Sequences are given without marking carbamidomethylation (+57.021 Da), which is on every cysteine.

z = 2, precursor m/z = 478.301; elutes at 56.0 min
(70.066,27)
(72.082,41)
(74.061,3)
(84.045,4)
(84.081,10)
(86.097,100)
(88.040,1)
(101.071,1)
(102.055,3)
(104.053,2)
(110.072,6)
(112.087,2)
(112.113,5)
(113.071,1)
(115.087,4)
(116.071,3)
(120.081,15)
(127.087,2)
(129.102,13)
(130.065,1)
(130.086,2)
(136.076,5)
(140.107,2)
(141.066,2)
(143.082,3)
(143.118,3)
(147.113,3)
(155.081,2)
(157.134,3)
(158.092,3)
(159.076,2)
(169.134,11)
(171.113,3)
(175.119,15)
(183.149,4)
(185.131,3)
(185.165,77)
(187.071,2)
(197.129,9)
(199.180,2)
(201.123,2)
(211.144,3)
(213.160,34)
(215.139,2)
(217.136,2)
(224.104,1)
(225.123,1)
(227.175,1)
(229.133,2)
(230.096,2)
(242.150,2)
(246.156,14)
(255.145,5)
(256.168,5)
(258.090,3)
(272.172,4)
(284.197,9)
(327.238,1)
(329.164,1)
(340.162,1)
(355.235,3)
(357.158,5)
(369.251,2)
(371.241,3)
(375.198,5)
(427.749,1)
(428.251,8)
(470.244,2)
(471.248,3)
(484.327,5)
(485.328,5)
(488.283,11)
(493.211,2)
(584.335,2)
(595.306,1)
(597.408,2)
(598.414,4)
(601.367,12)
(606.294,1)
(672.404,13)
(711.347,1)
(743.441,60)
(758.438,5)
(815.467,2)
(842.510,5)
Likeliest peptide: LVAALLEAR
How sure: near certain
Other candidates: n/a
Formula: C43H78N12O12
Intensity explained: 67%
Bonds covered: 8 of 8
Protein: Serine O-acetyltransferase (MXAN_1572, Q1DBZ9)
Protein positions: 8-16
Species: Myxococcus xanthus
Order not fixed by the main ion series: none
Peak identities: imm L/I (86.10) | a2+ (185.17) | y7+ (743.44) | imm V (72.08) | b2+ (213.16) | y1+ (175.12) | y2+ (246.16) | y6+ (672.40) | y5+ (601.37) | y4+ (488.28) | b3+ (284.20) | internal AAL (256.17) | y3+ (375.20) | y8+ (842.51) | internal AA-CO (115.09) | imm E-H2O (84.05) | internal VA-CO (143.12) | internal AA (143.08) | internal VA (171.11) | b4+ (355.24) | y1-NH3+ (158.09) | imm E (102.06) | internal LL-CO (199.18) | y2-NH3+ (229.13) | y5-NH3+ (584.34) | imm R-NH3 (112.09) | internal AALL (369.25) | internal VAA (242.15) | a4+ (327.24) | internal LL (227.18)

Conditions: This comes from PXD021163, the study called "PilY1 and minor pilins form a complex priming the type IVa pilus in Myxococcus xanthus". Derived from Myxococcus xanthus DK 1622. The sample: strain: DK1622 derivative. Peptides were produced with trypsin as the protease. The experiment used Q Exactive as its mass spectrometer.